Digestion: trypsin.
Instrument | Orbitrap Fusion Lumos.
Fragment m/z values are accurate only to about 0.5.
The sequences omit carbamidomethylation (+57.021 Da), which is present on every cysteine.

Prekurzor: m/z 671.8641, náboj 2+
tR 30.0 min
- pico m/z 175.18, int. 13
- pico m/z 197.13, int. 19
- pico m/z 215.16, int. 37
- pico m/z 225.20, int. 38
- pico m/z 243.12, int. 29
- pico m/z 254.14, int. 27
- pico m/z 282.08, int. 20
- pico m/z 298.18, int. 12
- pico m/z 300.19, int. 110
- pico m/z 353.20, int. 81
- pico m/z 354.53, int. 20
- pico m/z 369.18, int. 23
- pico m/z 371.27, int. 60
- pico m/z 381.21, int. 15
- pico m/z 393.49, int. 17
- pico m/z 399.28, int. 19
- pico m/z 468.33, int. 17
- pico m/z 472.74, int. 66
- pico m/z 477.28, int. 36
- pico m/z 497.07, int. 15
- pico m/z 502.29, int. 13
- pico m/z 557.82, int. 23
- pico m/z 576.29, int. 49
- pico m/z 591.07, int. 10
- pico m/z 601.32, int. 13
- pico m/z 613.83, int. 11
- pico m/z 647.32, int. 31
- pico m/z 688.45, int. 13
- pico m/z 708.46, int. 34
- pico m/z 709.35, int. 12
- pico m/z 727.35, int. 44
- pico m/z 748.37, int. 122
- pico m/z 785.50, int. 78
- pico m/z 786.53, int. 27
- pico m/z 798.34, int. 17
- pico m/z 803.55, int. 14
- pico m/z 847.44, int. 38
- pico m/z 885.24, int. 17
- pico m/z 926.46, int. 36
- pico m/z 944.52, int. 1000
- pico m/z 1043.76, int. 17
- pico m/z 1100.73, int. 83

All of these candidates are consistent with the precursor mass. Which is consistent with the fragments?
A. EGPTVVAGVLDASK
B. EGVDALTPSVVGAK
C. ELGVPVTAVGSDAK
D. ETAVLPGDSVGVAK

C, namely ELGVPVTAVGSDAK. b and y ion matches: 0 for A, 0 for B, 12 for C and 0 for D.

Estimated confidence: high
What each peak is:
y10	944.52
y8	748.37
b3	300.19
y12	1100.73
y10++	472.74
a4	371.27
y6	576.29
b2-H2O	225.20
y9	847.44
a2	215.16
y10-H2O	926.46
y5	477.28
y7	647.32
b2	243.12
b3-H2O	282.08
b4-H2O	381.21